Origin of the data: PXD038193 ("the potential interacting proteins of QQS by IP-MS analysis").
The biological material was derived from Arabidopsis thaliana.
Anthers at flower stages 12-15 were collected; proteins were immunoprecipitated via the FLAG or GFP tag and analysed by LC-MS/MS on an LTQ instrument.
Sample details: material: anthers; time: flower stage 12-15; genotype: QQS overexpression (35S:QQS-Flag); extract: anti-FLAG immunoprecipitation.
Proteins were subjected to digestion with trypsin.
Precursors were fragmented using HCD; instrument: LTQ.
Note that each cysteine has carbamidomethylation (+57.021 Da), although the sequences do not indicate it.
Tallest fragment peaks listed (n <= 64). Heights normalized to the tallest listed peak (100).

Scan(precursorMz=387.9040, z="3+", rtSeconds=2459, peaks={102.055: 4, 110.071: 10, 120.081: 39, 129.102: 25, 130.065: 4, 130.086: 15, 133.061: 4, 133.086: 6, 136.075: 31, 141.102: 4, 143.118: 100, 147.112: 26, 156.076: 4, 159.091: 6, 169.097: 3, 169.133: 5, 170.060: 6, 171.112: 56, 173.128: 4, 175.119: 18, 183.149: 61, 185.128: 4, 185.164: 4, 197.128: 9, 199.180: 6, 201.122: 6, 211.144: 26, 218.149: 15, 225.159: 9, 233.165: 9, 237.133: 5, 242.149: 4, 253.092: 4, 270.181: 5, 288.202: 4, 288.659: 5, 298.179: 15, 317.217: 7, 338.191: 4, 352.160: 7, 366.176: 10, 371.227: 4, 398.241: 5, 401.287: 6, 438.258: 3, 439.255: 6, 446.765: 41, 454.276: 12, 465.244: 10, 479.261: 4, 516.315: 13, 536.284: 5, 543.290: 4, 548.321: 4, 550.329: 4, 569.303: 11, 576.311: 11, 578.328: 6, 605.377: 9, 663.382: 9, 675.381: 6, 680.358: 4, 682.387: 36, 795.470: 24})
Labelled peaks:
mz,ion
147.112,y1 +K
218.149,y2 +A
317.217,y3 +V
454.276,y4 +H
569.303,y5 +D
682.387,y6 +L
795.470,y7 +L
398.241,y7++
446.765,y8++ +P
298.179,y8+++
171.112,b2 +GL
270.181,b3 +V
129.102,y1-H2O
130.086,y1-NH3
201.122,y2-NH3
143.118,a2
169.133,internal VP-CO
183.149,internal PL-CO
197.128,internal VP
211.144,internal PL
237.133,internal HV
253.092,internal DH
352.160,internal DHV
366.176,internal LDH
439.255,internal PLLD
465.244,internal LDHV
479.261,internal LLDH
576.311,internal PLLDH
675.381,internal PLLDHV
110.071,imm H
Leading candidate: GLVPLLDHVAK
Match confidence: 0.99
PTMs: none | Molecular formula: C54H92N14O14 | Theoretical neutral mass: 1160.6917 Da | Precursor mass error: -1.4 ppm | Intensity explained: 69% | Bond coverage: 9 of 10 | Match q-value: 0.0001 | Precursor neutral mass: 1160.690 Da